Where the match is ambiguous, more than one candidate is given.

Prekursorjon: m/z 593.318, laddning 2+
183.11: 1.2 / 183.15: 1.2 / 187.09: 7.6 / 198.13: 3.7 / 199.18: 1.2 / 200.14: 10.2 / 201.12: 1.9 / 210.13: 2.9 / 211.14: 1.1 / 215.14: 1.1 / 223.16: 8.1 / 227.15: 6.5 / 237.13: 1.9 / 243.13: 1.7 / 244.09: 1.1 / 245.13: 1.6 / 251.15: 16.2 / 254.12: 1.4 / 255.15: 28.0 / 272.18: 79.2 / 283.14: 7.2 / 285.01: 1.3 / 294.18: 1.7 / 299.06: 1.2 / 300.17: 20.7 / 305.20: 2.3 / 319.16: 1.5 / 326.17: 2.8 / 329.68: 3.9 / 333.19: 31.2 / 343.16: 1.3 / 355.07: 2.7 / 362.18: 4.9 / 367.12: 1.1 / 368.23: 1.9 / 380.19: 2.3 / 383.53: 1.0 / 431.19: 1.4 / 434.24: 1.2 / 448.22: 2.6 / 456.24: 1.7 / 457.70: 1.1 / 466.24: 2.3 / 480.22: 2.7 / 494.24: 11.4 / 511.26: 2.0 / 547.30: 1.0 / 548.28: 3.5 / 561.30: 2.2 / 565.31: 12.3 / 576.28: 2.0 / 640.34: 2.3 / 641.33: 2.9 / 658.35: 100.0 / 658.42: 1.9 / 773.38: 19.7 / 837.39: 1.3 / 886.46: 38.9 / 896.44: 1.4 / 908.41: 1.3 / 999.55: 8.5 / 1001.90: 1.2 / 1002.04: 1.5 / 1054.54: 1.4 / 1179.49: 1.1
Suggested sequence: WIIDPIDGTR [very high]
Modified residues: none; Chemical formula: C54H84N14O16; Monoisotopic mass: 1184.6190 Da; Bond coverage: 7 of 9; Observed mass: 1184.621 Da
Peak assignments: y_3+ 333.19, y_4+ 448.22, y_5+ 561.30, y_6+ 658.35, y_6++ 329.68, y_7+ 773.38, y_8+ 886.46, y_9+ 999.55, b_2+ 300.17, y_4-NH3+ 431.19, y_6-H2O+ 640.34, y_6-NH3+ 641.33, a_2+ 272.18, int(PI-CO) 183.15, int(PI) 211.14, int(IDP) 326.17

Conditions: In terms of species, the sample is from Chlorobaculum tepidum TLS. Enzymatic digestion was performed using trypsin. How were the ions fragmented? By HCD.